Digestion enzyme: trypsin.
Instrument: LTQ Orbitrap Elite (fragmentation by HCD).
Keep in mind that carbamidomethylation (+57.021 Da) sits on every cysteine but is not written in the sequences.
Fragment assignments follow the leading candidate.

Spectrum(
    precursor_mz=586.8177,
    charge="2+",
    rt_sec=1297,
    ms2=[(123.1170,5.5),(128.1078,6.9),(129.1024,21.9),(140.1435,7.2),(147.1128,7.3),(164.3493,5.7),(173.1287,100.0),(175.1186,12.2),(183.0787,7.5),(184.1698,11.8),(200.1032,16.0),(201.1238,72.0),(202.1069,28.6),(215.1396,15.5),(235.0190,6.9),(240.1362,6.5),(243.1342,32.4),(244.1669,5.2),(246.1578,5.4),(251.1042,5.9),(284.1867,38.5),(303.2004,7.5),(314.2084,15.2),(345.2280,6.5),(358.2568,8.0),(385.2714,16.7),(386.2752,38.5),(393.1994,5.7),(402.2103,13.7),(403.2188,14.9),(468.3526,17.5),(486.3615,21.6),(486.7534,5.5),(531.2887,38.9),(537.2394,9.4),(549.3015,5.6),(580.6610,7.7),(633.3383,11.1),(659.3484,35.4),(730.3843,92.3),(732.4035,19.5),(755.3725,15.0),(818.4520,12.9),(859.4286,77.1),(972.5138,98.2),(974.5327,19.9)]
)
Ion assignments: 175.12 -> y1, 246.16 -> y2, 345.23 -> y3, 531.29 -> y5, 659.35 -> y6, 730.38 -> y7, 859.43 -> y8, 972.51 -> y9, 486.75 -> y9^2+, 201.12 -> b2, 314.21 -> b3, 173.13 -> a2, 200.10 -> int. AQ, 215.14 -> int. LE-CO, 243.13 -> int. LE
Leading candidate: TVLEAQGEVAR [99%]
Modifications: none | Share of listed intensity explained: 60% | Bonds covered: 8 of 10 | Residues the ladder does not order: T1-V2, G7-E8